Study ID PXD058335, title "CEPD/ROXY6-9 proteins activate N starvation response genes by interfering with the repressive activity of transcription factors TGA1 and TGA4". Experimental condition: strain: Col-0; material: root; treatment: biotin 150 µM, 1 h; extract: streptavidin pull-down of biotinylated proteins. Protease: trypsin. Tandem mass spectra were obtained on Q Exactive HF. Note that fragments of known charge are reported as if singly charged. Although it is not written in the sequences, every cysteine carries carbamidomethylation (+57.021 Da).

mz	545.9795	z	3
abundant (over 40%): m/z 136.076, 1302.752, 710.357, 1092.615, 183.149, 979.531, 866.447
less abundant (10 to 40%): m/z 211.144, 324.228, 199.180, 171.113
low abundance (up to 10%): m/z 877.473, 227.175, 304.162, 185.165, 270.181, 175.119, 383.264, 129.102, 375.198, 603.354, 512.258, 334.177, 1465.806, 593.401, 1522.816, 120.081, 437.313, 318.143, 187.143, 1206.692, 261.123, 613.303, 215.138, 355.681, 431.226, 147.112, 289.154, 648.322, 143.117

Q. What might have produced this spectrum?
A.
#1 IGYPIIIK[+27.9949]PTHGGGGK - very likely, 90%

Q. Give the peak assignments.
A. 147.112 = y1, 375.198 = y5, 512.258 = y6, 613.303 = y7, 710.357 = y8, 355.681 = y8++, 866.447 = y9, 979.531 = y10, 1092.615 = y11, 603.354 = y12++, 1302.752 = y13, 1465.806 = y14, 171.113 = b2, 334.177 = b3, 431.226 = b4, 129.102 = y1-H2O, 143.117 = a2, 183.149 = internal PI-CO, 199.180 = internal II-CO, 211.144 = internal PI, 227.175 = internal II, 261.123 = internal YP, 270.181 = internal IK[+27.9949], 318.143 = internal GYP, 324.228 = internal PII, 383.264 = internal IIK[+27.9949], 437.313 = internal PIII, 593.401 = internal PIIIK[+27.9949], 136.076 = Imm-Y

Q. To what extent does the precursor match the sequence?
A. The theoretical value, m/z 545.9788, yields a relative error of +1.4 ppm.

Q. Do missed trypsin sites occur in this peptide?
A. None were missed.

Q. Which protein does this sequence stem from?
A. Methylcrotonoyl-CoA carboxylase subunit alpha, mitochondrial (MCCA, Q42523), residues 187 to 202 (shared; other genes: 2).

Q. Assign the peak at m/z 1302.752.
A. The ion y13 accounts for m/z 1302.752: the last 13 residues (PIIIKPTHGGGGK), charge 1+.